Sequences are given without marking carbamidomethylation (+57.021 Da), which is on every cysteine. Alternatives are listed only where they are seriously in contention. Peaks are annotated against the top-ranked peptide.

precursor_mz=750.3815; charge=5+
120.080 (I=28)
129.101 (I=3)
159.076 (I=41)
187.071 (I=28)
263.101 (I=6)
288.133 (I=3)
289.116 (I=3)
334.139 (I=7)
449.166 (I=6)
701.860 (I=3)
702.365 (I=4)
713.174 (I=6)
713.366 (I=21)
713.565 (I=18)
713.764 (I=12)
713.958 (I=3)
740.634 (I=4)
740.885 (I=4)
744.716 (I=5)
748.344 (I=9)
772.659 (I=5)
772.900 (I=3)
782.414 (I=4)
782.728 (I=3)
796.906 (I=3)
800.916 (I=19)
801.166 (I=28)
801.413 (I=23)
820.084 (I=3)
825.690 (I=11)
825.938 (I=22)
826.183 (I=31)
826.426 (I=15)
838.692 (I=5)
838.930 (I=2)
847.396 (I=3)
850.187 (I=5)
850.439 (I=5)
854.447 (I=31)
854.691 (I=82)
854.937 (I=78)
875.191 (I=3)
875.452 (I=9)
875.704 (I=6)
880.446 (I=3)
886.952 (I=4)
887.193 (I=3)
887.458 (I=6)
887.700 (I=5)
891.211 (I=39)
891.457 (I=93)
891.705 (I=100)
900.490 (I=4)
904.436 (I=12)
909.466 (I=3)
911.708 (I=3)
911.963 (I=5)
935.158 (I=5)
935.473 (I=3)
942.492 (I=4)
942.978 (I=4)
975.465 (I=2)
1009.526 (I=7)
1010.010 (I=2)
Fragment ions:
159.076	a2
187.071	b2
120.080	Imm-F
334.139	b3
449.166	b4
900.490	y7
942.492	y16++
129.101	y1-H2O
Best match: DAFDVNQRPTFLGM[Oxidation]GAKPVDSELTELDIWKNPK (possible, 60%)
Neutral mass: 3746.871 Da

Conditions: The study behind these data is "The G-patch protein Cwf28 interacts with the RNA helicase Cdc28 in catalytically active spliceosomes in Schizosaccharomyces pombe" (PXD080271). The sample comes from Schizosaccharomyces pombe. Experimental condition: strain: h- cwf28-TAP::KanMX4; genotype: Cwf28 C-terminally TAP-tagged; material: tandem affinity purification eluate from cells; treatment: bait: Cwf28-TAP; medium: YE + 5S, 32 °C; extract: tandem affinity purification, tryptic digest. The sample was digested using trypsin. Data were collected with HCD fragmentation on LTQ Orbitrap Elite.